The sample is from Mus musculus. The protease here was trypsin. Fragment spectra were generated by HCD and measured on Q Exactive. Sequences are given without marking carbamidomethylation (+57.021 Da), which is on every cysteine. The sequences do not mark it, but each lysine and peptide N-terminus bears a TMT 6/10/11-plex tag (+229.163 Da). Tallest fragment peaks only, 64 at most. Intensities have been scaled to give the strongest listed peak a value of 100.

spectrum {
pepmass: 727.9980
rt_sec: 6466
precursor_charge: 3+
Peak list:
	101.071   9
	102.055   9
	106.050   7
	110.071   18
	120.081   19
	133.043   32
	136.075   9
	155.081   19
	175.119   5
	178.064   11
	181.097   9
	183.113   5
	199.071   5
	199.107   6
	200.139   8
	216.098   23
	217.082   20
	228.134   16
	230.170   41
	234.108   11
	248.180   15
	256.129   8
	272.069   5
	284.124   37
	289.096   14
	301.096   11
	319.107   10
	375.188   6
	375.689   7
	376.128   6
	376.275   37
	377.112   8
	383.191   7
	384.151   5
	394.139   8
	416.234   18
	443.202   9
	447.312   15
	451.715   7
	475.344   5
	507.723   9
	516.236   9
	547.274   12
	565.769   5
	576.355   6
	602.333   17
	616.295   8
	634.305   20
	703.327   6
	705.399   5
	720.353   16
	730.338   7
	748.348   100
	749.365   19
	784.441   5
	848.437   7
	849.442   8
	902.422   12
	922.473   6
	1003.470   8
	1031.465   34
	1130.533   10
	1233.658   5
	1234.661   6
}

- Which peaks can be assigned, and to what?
  y1 +S at 106.050; y2 +Q at 234.108; y3 +C at 394.139; b2 +GE at 416.234; b3 +M at 547.274; b4 +S at 634.305; b5 +N at 748.348; b7 +PG at 902.422; b8 +E at 1031.465; b9 +V at 1130.533; y2-H2O at 216.098; y2-NH3 at 217.082; y3-H2O at 376.128; y3-NH3 at 377.112; b4-H2O at 616.295; b5-H2O at 730.338; a5 at 720.353; a8 at 1003.470; PGE internal at 284.124; CSA-H2O internal at 301.096; CSA internal at 319.107; PGEV internal at 383.191; imm(Q) at 101.071; imm(E) at 102.055; imm(C(cam)) at 133.043; whole tag at 230.170

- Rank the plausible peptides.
  1) GEMSNPGEVCSALNLCQS, probability 99%

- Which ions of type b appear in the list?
  b2, b3, b4, b5, b7, b8 and b9.

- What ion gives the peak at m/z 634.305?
  m/z 634.305 is b4: the first 4 residues (GEMS), charge 1+.

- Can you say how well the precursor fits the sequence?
  Calculated m/z: 727.9974; error: +0.8 ppm.

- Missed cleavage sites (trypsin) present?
  No.